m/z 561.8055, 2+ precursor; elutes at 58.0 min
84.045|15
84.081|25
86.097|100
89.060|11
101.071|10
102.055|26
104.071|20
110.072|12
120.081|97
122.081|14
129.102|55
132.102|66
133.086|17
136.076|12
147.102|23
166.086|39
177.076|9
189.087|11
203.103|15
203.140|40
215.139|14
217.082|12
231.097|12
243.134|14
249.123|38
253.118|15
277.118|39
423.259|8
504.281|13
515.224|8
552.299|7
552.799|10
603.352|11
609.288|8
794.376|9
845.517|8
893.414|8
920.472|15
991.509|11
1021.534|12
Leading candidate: FEKVVTSEAL [99%]
Modifications: none
Molecular formula: C51H83N11O17
Calculated monoisotopic mass: 1121.5968 Da
Precursor error: -0.3 ppm
Bonds covered: 5 of 9
Source protein: ADP-ribosylation factor-related protein 1 (ARFRP1, Q13795)
Residues: 115-124
Observed mass: 1121.596 Da
Residues whose order the peaks leave open: F1-E2, K3-V4, T6-E8
Peaks accounted for:
m/z 132.102: y1
m/z 203.140: y2
m/z 277.118: b2
m/z 504.281: b4
m/z 603.352: b5
m/z 920.472: b8
m/z 991.509: b9
m/z 249.123: a2
m/z 552.799: p-H2O^2+
m/z 189.087: internal TS
m/z 217.082: internal SE
m/z 84.045: imm(E-H2O)
m/z 84.081: imm(K-NH3)
m/z 86.097: imm(L/I)
m/z 102.055: imm(E)
m/z 120.081: imm(F)

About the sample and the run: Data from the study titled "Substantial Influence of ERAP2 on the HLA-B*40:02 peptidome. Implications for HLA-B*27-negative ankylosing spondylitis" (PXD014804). Organism of origin: Homo sapiens. Conditions of this sample: strain: HMy2.C1R transfected with HLA-B*40:02; material: B lymphoblastoid cells; extract: HLA class I-bound peptides (W6/32 immunoaffinity, acid elution). The peptides went into the measurement without being digested by a protease. Instrument: Q Exactive; fragmentation: HCD.